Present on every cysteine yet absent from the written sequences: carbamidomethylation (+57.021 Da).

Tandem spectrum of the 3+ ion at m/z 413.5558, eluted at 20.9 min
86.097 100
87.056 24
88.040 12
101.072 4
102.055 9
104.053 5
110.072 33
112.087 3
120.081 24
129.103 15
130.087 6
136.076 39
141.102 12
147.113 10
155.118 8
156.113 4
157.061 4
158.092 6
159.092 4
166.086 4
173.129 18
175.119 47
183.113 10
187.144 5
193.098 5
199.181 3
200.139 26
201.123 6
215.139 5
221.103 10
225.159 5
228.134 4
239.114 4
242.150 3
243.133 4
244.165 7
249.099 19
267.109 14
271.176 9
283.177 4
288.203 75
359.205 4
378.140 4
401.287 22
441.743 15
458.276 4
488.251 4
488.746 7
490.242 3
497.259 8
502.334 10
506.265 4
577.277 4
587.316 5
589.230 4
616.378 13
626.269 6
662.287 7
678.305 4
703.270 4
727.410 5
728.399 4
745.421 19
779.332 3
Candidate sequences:
1. NLEHENTILR: confident
Molecular formula: C52H87N17O18; Error: +3.3 ppm; Matched intensity: 63%; Backbone bonds with an ion: 8 of 9; Residues whose order the peaks leave open: N1-L2
Ions assigned: 86.10 [immonium L/I], 87.06 [a_1], 102.06 [immonium E], 110.07 [immonium H], 112.09 [immonium R-NH3], 158.09 [y_1-NH3], 175.12 [y_1], 187.14 [internal TI-CO], 200.14 [a_2], 215.14 [internal TI], 228.13 [b_2], 239.11 [internal EH-CO], 243.13 [internal LE], 249.10 [internal EH-H2O], 267.11 [internal EH], 271.18 [y_2-NH3], 288.20 [y_2], 401.29 [y_3], 441.74 [y_7 2+], 497.26 [y_8-H2O 2+], 502.33 [y_4], 506.27 [y_8 2+], 616.38 [y_5], 727.41 [y_6-H2O], 728.40 [y_6-NH3], 745.42 [y_6]

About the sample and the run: Protease used: trypsin. MS2 fragmentation method: HCD.